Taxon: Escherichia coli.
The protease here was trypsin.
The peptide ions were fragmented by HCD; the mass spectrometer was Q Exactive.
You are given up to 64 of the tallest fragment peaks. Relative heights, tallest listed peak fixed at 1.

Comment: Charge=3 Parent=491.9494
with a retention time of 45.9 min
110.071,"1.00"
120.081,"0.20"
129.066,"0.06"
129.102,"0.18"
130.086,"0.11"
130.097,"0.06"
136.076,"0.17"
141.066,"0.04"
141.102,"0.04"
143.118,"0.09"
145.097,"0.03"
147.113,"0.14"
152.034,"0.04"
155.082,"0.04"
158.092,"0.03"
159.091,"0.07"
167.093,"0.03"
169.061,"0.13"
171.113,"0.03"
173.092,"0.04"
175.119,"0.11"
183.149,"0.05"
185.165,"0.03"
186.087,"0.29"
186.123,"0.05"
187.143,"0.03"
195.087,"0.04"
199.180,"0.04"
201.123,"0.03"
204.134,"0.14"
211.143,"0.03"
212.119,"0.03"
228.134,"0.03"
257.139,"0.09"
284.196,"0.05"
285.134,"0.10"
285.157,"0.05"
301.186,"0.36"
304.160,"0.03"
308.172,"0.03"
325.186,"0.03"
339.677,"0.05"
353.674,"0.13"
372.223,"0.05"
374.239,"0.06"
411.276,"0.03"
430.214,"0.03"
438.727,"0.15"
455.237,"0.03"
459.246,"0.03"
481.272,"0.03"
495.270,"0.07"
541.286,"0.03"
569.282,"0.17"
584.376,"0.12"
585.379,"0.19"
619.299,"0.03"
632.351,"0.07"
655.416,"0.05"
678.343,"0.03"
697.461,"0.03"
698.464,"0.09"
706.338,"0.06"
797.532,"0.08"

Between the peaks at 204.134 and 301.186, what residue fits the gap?
The gap amounts to 97.052; the matching residue is proline (P) at residue mass 97.053.

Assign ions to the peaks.
147.113 → y1
204.134 → y2
301.186 → y3
372.223 → y4
655.416 → y7
285.134 → b2
455.237 → b4
569.282 → b5
706.338 → b6
353.674 → b6++
438.727 → b8++
495.270 → b9++
129.102 → y1-H2O
130.086 → y1-NH3
186.123 → y2-H2O
430.214 → b8-NH3++
257.139 → a2
541.286 → a5
678.343 → a6
143.118 → internal GL-CO
155.082 → internal PG
171.113 → internal GL
228.134 → internal LN
284.196 → internal LGL
308.172 → internal HLG
110.071 → imm H
120.081 → imm F

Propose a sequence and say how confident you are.
HFGLNHLGLLAPGK 99%
Likely co-fragmented peptide: GQVLPIGGLK (2+), giving b2 186.087, b3 285.157, y4 374.239, y6 584.376, y7 697.461